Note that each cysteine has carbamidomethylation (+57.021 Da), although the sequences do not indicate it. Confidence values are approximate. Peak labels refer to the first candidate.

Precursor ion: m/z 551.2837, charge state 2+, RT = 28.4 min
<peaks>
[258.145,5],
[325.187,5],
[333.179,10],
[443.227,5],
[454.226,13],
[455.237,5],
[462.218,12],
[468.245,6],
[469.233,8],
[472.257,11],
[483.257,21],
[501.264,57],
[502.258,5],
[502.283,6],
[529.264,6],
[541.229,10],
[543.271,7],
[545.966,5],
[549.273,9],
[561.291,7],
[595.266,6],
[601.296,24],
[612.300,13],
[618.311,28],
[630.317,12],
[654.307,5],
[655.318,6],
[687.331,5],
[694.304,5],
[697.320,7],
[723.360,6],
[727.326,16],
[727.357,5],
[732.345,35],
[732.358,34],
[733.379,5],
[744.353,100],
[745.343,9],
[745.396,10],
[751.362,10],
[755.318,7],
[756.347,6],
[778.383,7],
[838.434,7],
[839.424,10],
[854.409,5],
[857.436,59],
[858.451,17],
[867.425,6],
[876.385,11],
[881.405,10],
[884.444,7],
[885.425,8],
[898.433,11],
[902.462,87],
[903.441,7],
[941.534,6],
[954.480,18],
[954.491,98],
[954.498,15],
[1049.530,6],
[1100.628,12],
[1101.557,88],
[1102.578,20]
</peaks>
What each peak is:
- 333.18: y3
- 501.26: y5
- 630.32: y6
- 744.35: y7
- 857.44: y8
- 954.49: y9
- 472.26: b4
- 601.30: b5
- 898.43: b8
- 483.26: y5-H2O
- 612.30: y6-H2O
- 727.33: y7-NH3
- 839.42: y8-H2O
- 469.23: y9-NH3²⁺
- 881.41: b8-NH3
- 1101.56: p
- 325.19: internal PIN
Ranked matches: {"FPINEPAEGK": "confident, 99%"}
PTMs: none
Elemental formula: C50H76N12O16
Intensity explained: 51%
Bond coverage: 7 of 9
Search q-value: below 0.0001
Taxon: Chryseobacterium nematophagum
Apparently also in the isolation window: SIGLNGVEGEK [z=2] - b3 258.15, y4 462.22, y5 561.29, y6 618.31, y7 732.36, y9 902.46

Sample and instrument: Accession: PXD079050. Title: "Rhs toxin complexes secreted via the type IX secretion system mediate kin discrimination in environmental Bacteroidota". The biological material was derived from Chryseobacterium nematophagum. Conditions of this sample: material: culture supernatant (secreted proteins); time: overnight culture; extract: TCA precipitation. Protease: trypsin. The spectra were recorded on timsTOF HT.